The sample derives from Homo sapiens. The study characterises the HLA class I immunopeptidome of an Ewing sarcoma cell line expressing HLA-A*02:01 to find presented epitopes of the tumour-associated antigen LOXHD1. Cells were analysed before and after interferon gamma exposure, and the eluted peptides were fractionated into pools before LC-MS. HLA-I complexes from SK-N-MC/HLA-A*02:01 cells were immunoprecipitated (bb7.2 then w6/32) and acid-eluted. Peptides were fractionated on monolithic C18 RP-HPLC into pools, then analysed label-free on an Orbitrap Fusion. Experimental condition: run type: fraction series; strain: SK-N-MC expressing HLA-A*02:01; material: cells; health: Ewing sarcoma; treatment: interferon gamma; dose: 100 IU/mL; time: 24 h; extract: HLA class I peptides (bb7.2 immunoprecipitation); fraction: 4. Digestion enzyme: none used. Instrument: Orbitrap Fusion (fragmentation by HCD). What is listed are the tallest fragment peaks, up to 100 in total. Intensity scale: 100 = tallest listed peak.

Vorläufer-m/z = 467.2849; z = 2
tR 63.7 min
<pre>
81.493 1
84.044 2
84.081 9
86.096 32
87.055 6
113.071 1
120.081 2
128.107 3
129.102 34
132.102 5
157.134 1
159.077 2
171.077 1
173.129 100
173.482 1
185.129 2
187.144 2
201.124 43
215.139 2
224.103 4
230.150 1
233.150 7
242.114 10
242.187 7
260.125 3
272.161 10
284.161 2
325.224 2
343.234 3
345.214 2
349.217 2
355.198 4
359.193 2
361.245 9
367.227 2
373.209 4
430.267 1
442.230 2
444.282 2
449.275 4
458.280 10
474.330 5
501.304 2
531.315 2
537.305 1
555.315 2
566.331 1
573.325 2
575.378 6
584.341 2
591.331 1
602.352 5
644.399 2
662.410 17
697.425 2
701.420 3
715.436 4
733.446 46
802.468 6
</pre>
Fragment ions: 84.081 K-NH3 immonium, 86.096 L/I immonium, 132.102 y1+, 157.134 internal-LA-CO, 159.077 internal-AS, 173.129 a2+, 185.129 internal-LA, 201.124 b2+, 215.139 y2-H2O+, 230.150 internal-KT, 233.150 y2+, 242.114 internal-AST-H2O, 242.187 internal-LK, 260.125 internal-AST, 272.161 b3+, 343.234 y3-H2O+, 359.193 b4+, 361.245 y3+, 367.227 y7++, 373.209 internal-LAST, 430.267 internal-STLK, 442.230 b5-H2O+, 444.282 internal-TLKT, 458.280 p-H2O++, 474.330 y4+, 555.315 b6-H2O+, 573.325 b6+, 575.378 y5+, 644.399 y6-H2O+, 662.410 y6+, 701.420 b7+, 715.436 y7-H2O+, 733.446 y7+, 802.468 b8+
Candidate sequences: {"SLASTLKTL": "secure"}
Mods: none; Monoisotopic mass: 932.5542 Da; Mass error: +1.1 ppm; Explained intensity: 80%; Bonds covered: 7 of 8; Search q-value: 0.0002; From protein: Vacuolar ATPase assembly integral membrane protein VMA21 (VMA21, Q3ZAQ7); Observed mass: 932.555 Da; Order not shown by the fragments: S1-L2